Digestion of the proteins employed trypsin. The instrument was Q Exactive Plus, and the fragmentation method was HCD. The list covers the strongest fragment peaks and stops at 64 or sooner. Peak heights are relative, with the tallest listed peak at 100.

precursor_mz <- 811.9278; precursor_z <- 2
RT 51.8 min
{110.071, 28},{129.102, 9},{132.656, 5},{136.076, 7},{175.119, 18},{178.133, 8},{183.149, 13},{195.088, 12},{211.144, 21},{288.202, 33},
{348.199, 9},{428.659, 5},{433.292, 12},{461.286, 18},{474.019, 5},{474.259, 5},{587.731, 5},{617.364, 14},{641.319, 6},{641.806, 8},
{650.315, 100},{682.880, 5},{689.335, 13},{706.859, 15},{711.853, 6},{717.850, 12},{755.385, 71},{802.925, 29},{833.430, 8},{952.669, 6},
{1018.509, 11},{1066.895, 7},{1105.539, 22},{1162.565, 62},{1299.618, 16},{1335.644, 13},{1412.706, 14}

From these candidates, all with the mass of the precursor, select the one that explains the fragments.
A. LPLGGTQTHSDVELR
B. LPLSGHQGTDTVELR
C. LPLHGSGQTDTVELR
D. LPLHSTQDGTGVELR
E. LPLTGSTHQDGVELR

Choice C (LPLHGSGQTDTVELR).

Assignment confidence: 99%
Ion assignments:
m/z 110.071: H immonium
m/z 175.119: y1
m/z 183.149: a2
m/z 195.088: int(HG)
m/z 211.144: b2
m/z 288.202: y2
m/z 348.199: int(PLH)
m/z 433.292: a4
m/z 461.286: b4
m/z 617.364: y5
m/z 641.319: y12-H2O++
m/z 641.806: y12-NH3++
m/z 650.315: y12++
m/z 706.859: y13++
m/z 755.385: y14++
m/z 802.925: precursor-H2O++
m/z 833.430: y7
m/z 1018.509: y9
m/z 1105.539: y10
m/z 1162.565: y11
m/z 1299.618: y12
m/z 1335.644: b13
m/z 1412.706: y13